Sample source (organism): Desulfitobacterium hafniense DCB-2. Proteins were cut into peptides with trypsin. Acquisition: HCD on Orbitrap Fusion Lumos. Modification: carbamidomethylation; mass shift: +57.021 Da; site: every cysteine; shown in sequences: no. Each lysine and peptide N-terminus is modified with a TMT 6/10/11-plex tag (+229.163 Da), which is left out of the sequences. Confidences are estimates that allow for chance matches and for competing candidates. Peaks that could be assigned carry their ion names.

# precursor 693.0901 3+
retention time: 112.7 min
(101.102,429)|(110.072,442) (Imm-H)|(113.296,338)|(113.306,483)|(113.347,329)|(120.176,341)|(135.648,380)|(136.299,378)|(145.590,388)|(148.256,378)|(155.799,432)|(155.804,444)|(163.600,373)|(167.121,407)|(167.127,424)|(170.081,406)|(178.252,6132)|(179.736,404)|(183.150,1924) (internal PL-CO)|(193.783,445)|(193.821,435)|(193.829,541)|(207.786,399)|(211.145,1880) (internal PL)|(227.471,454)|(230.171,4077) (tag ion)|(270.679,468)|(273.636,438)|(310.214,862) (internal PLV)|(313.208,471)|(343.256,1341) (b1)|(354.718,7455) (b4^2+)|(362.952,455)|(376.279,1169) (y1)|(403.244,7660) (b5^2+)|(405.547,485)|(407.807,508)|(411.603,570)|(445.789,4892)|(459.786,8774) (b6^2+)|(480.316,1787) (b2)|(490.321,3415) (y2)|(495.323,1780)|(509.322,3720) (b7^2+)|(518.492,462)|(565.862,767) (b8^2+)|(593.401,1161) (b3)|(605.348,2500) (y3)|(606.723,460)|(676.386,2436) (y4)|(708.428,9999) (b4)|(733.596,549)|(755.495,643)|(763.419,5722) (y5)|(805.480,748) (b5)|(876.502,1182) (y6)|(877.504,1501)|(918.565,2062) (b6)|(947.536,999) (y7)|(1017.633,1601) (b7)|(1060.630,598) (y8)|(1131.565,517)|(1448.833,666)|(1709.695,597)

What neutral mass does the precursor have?
The neutral mass is 2076.248 Da, from (m/z − 1.00728) × 3.

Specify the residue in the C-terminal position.
K, lysine.

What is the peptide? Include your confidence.
IHLDPLVLALSADNK [99%]